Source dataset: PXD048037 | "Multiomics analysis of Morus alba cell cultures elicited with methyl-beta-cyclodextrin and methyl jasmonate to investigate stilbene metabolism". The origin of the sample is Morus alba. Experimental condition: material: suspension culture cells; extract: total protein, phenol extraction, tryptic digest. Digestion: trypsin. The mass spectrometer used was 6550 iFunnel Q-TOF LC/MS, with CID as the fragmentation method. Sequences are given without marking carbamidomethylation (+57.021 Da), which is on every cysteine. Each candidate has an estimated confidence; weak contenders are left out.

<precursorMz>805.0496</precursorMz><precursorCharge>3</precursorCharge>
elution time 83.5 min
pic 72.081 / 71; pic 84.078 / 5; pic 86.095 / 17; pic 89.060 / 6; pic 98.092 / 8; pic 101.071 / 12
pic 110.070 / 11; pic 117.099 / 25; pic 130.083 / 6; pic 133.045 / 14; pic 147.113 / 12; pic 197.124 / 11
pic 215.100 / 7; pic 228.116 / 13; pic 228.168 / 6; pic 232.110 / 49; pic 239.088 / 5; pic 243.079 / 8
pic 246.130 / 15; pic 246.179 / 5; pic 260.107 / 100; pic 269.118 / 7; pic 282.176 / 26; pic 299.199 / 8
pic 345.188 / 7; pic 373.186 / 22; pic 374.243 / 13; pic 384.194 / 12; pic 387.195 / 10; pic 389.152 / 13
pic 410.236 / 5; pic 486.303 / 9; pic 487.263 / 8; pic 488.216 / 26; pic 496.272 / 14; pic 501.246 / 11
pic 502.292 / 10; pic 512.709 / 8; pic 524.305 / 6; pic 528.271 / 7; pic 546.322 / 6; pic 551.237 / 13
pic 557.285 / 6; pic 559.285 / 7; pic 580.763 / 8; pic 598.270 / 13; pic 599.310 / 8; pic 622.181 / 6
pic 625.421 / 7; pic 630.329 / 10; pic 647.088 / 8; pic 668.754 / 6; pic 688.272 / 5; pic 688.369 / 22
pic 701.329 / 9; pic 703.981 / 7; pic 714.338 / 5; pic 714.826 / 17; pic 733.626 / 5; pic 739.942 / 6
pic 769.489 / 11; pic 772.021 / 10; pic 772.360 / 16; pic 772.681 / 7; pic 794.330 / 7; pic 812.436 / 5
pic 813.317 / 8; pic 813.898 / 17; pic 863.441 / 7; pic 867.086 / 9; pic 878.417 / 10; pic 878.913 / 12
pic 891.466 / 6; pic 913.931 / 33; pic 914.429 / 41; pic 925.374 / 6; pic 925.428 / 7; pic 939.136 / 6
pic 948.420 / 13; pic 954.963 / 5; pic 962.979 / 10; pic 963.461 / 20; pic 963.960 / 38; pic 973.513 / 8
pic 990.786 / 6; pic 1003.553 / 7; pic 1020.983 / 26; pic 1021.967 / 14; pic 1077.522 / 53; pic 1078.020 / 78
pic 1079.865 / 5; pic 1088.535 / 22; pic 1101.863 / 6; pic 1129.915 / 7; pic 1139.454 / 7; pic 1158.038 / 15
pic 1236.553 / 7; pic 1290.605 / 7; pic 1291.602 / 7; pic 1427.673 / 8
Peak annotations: 72.081: imm(V); 86.095: imm(L/I); 101.071: imm(Q); 110.070: imm(H); 147.113: y1; 228.168: y2-H2O; 232.110: a2; 246.179: y2; 260.107: b2; 373.186: b3; 374.243: y4; 389.152: internal CLD; 487.263: y9++; 488.216: b4; 502.292: y5; 688.369: y6; 714.338: y13++; 772.021: y21+++; 772.360: y21+++ iso1; 813.898: y15++; 878.417: y16++; 878.913: y16++ iso1; 913.931: y17++; 914.429: y17++ iso1; 954.963: y18-NH3++; 963.461: y18++; 963.960: y18++ iso1; 973.513: y9; 1020.983: y19++; 1077.522: y20++; 1078.020: y20++ iso1; 1088.535: y10; 1290.605: y12; 1291.602: y12 iso1; 1427.673: y13
Top hit: VCLDVAEAQHAMDGLDWQGAVK [99%]
Modifications: only the fixed ones | Molecular formula: C103H161N29O34S2 | Mass error: +2.8 ppm | Cleavages seen: 16 of 21 | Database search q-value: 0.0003 | Protein: Protein usf (L484_011926, W9QIC5) | Protein positions: 129-150 | Measured neutral mass: 2412.127 Da | Residues the ladder does not order: A8-Q9, A11-M12, G14-D16, G19-A20